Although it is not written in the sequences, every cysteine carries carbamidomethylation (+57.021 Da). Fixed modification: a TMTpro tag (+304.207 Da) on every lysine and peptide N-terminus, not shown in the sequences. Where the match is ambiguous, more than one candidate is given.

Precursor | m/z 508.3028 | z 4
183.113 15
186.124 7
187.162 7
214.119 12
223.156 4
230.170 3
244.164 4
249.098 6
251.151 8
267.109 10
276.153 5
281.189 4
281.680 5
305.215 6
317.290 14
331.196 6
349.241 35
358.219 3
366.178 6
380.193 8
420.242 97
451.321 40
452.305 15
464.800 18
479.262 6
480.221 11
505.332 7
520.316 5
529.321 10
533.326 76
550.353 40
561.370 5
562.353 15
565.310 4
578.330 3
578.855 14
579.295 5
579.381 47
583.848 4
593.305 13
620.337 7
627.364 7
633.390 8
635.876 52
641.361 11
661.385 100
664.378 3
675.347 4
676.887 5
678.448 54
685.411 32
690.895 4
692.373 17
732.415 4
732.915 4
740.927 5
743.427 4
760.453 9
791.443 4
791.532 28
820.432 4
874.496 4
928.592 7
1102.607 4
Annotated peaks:
451.321: y1
579.381: y2
678.448: y3
791.532: y4
928.592: y5
464.800: y5(2+)
529.321: y6(2+)
578.855: y7(2+)
635.876: y8(2+)
685.411: y9(2+)
420.242: b1
533.326: b2
661.385: b3
760.453: b4
874.496: b5
1102.607: b7
620.337: b8(2+)
561.370: y2-H2O
562.353: y2-NH3
281.680: y2-NH3(2+)
520.316: y6-H2O(2+)
627.364: y8-NH3(2+)
740.927: y10-NH3(2+)
743.427: b4-NH3
505.332: a2
633.390: a3
186.124: internal VN-CO
214.119: internal VN
223.156: internal HL-CO
249.098: internal EH-H2O
251.151: internal HL
267.109: internal EH
366.178: internal VEH
380.193: internal EHL
479.262: internal VEHL
480.221: internal NVEH
305.215: intact tag
Peptide: DLQVNVEHLVQK (almost certain)
Calculated monoisotopic mass: 2029.1817 Da
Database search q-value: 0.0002

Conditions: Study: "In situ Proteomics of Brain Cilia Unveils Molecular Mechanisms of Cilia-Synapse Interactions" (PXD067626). In terms of species, the sample is from Mus musculus. Recorded for this sample: extract: streptavidin-enriched biotinylated proteins; fraction: fraction 6. Proteolysis was carried out with trypsin. The technique used to fragment the peptides was HCD.